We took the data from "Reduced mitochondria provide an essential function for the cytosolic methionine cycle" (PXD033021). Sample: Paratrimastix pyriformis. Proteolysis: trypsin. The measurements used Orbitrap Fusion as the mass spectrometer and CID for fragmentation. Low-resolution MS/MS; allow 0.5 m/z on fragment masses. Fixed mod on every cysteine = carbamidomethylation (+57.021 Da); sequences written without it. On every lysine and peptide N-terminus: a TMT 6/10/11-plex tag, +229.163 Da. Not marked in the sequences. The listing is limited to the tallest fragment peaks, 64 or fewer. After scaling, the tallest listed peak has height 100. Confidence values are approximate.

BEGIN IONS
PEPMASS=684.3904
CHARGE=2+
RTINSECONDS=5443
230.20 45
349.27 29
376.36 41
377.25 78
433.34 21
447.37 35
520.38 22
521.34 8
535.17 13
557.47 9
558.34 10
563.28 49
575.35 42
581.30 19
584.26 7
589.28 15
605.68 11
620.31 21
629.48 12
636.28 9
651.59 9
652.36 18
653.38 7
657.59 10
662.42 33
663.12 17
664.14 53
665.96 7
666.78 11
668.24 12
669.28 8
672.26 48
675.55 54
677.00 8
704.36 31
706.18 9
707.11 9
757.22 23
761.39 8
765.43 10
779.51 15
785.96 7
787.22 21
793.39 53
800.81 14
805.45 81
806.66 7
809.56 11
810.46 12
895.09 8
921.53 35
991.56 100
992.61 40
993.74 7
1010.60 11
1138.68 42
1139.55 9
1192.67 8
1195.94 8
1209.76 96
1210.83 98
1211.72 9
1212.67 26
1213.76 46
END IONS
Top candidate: FWTEQAK (almost certain, 99%)
Formula: C59[13C]8H100N12[15N]2O16
Calculated monoisotopic mass: 1366.7651 Da
Precursor mass error: +0.9 ppm
Bond coverage: 6 of 6
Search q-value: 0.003
Protein: Uncharacterized protein (PAPYR_289, A0ABQ8UVY1)
Protein positions: 772-778
Organism: Paratrimastix pyriformis
Precursor neutral mass: 1366.766 Da
Order not fixed by the main ion series: none
Assignments: 376.36 is y1; 447.37 is y2; 575.35 is y3; 704.36 is y4; 805.45 is y5; 991.56 is y6; 377.25 is b1; 563.28 is b2; 793.39 is b4; 921.53 is b5; 558.34 is y3-NH3; 349.27 is a1; 636.28 is a3; 765.43 is a4; 675.55 is p-H2O(2+); 992.61 is y6 M+1